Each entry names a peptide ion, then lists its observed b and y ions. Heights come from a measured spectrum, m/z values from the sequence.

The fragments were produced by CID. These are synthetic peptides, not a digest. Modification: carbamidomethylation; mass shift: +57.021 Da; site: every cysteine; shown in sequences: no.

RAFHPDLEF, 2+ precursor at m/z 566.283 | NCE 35
{166.086, 3} y1;{228.146, 1} b2;{256.640, 1} b4(2+);{295.129, 2} y2;{305.166, 1} b5(2+);
{362.680, 22} b6(2+);{375.214, 2} b3;{379.179, 1} y6(2+);{408.213, 1} y3;{419.222, 20} b7(2+);
{483.743, 100} b8(2+);{488.232, 1} y8(2+);{512.273, 45} b4;{523.240, 1} y4;{609.326, 1} b5;
{620.293, 22} y5;{724.353, 7} b6;{757.352, 2} y6;{837.437, 8} b7;{904.420, 1} y7;
{966.479, 3} b8;{975.457, 1} y8

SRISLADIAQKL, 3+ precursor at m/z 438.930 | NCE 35
{132.102, 6} y1;{179.116, 1} b3(2+);{194.631, 1} y3(2+);{230.150, 3} y4(2+);{244.140, 1} b2;
{260.197, 7} y2;{286.692, 12} y5(2+);{314.692, 8} b6(2+);{344.205, 17} y6(2+);{357.224, 2} b3;
{372.206, 19} b7(2+);{379.724, 7} y7(2+);{388.255, 26} y3;{428.748, 100} b8(2+);{444.257, 1} b4;
{459.293, 82} y4;{464.267, 28} b9(2+);{528.296, 15} b10(2+);{536.324, 2} y10(2+);{557.341, 7} b5;
{572.377, 7} y5;{592.343, 88} b11(2+);{614.375, 1} y11(2+);{628.378, 12} b6;{687.404, 9} y6;
{743.405, 24} b7;{758.441, 2} y7;{856.489, 2} b8;{871.525, 1} y8;{927.526, 1} b9;
{1055.584, 1} b10

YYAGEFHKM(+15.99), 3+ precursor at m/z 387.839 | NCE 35
{166.053, 45} y1;{216.107, 4} y3(2+);{289.641, 20} y4(2+);{294.148, 10} y2;{327.134, 22} b2;
{354.163, 38} y5(2+);{382.673, 16} y6(2+);{398.171, 5} b3;{418.192, 100} y7(2+);{431.207, 3} y3;
{455.193, 33} b4;{498.732, 64} b8(2+);{499.724, 63} y8(2+);{578.276, 3} y4;{584.235, 2} b5;
{707.318, 1} y5;{731.304, 1} b6;{764.340, 1} y6;{835.377, 1} y7;{868.362, 1} b7

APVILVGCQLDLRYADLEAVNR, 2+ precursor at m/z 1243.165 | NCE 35
{381.250, 1} b4;{459.267, 11} y4;{494.334, 5} b5;{588.310, 2} y5;{593.402, 11} b6;
{650.424, 1} b7;{660.357, 7} y11(2+);{701.394, 76} y6;{717.870, 1} y12(2+);{718.408, 1} b13(2+);
{774.412, 2} y13(2+);{810.454, 4} b8;{816.421, 5} y7;{835.458, 8} b15(2+);{838.442, 1} y14(2+);
{887.458, 7} y8;{892.972, 1} b16(2+);{918.457, 6} y15(2+);{949.514, 2} b17(2+);{996.502, 3} y17(2+);
{1049.554, 2} b19(2+);{1050.521, 13} y9;{1051.597, 6} b10;{1109.586, 4} y19(2+);{1159.120, 6} y20(2+);
{1166.624, 38} b11;{1206.623, 14} y10;{1207.647, 6} y21(2+);{1279.708, 3} b12;{1319.707, 94} y11;
{1434.734, 6} y12;{1435.809, 8} b13;{1547.818, 2} y13;{1598.872, 3} b14;{1669.909, 5} b15;
{1675.876, 2} y14;{1784.936, 100} b16;{1835.907, 1} y15;{1892.928, 5} y16;{1898.020, 4} b17;
{1991.997, 2} y17

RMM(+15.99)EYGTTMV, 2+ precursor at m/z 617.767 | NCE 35
{249.127, 15} y2;{288.149, 1} b2;{350.174, 7} y3;{364.149, 1} b5(2+);{435.184, 3} b3;
{443.183, 9} b7(2+);{451.222, 4} y4;{493.707, 22} b8(2+);{508.244, 6} y5;{559.227, 100} b9(2+);
{564.227, 16} b4;{671.307, 5} y6;{727.290, 16} b5;{784.312, 6} b6;{800.349, 2} y7;
{885.359, 21} b7;{947.385, 1} y8;{986.407, 62} b8;{1078.425, 1} y9;{1117.448, 9} b9

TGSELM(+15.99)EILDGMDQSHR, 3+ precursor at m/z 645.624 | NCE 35
{200.109, 3} y3(2+);{246.108, 5} b3;{264.138, 6} y4(2+);{312.178, 13} y2;{321.651, 2} y5(2+);
{375.151, 8} b4;{387.172, 6} y6(2+);{399.210, 8} y3;{415.682, 20} y7(2+);{473.196, 18} y8(2+);
{488.235, 8} b5;{527.268, 16} y4;{529.738, 22} y9(2+);{586.280, 13} y10(2+);{635.271, 18} b6;
{642.295, 1} y5;{650.801, 4} y11(2+);{724.319, 93} y12(2+);{764.313, 6} b7;{773.336, 9} y6;
{780.861, 95} y13(2+);{830.357, 15} y7;{845.382, 70} y14(2+);{877.397, 9} b8;{880.877, 13} b16(2+);
{888.898, 100} y15(2+);{917.409, 40} y16(2+);{945.384, 11} y8;{990.481, 3} b9;{1058.468, 7} y9;
{1105.508, 5} b10;{1162.530, 3} b11;{1171.552, 1} y10;{1293.570, 1} b12;{1300.595, 1} y11;
{1408.597, 1} b13

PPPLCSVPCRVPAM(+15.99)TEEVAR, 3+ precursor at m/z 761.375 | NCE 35
{246.156, 1} y2;{292.166, 3} b3;{302.158, 2} y5(2+);{345.224, 13} y3;{405.250, 12} b4;
{426.200, 2} y7(2+);{474.267, 22} y4;{510.245, 18} y9(2+);{565.280, 8} b5;{582.786, 18} b10(2+);
{603.310, 8} y5;{632.320, 17} b11(2+);{637.830, 8} y11(2+);{652.312, 16} b6;{704.357, 24} y6;
{716.365, 9} b13(2+);{766.371, 85} y13(2+);{789.883, 9} b14(2+);{815.906, 26} y14(2+);{840.407, 8} b15(2+);
{848.433, 13} b8;{851.393, 5} y7;{859.422, 37} y15(2+);{904.928, 17} b16(2+);{922.430, 5} y8;
{939.437, 100} y16(2+);{969.450, 16} b17(2+);{995.979, 24} y17(2+);{1008.464, 3} b9;{1018.984, 9} b18(2+);
{1019.483, 31} y9;{1054.502, 9} b19(2+);{1093.032, 18} y19(2+);{1118.551, 5} y10;{1164.565, 3} b10;
{1263.634, 6} b11;{1274.652, 1} y11;{1434.683, 1} y12;{1531.736, 1} y13;{1578.759, 1} b14

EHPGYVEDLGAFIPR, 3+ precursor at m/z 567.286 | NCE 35
{175.119, 2} y1;{193.132, 1} y3(2+);{211.095, 1} b4(2+);{266.666, 6} y4(2+);{267.109, 6} b2;
{272.172, 26} y2;{302.184, 5} y5(2+);{330.695, 5} y6(2+);{342.161, 1} b6(2+);{364.162, 1} b3;
{385.256, 45} y3;{387.237, 7} y7(2+);{406.682, 2} b7(2+);{421.183, 1} b4;{444.751, 2} y8(2+);
{464.196, 14} b8(2+);{509.272, 2} y9(2+);{520.738, 63} b9(2+);{532.324, 97} y4;{549.249, 29} b10(2+);
{558.806, 7} y10(2+);{584.767, 38} b11(2+);{603.361, 30} y5;{640.338, 1} y11(2+);{658.301, 49} b12(2+);
{660.383, 100} y6;{668.848, 1} y12(2+);{683.315, 6} b6;{714.843, 40} b13(2+);{717.375, 3} y13(2+);
{763.370, 2} b14(2+);{773.467, 3} y7;{785.904, 1} y14(2+);{812.357, 6} b7;{888.494, 4} y8;
{927.384, 17} b8;{1017.536, 1} y9;{1040.468, 7} b9;{1097.490, 4} b10;{1168.527, 3} b11;
{1315.595, 1} b12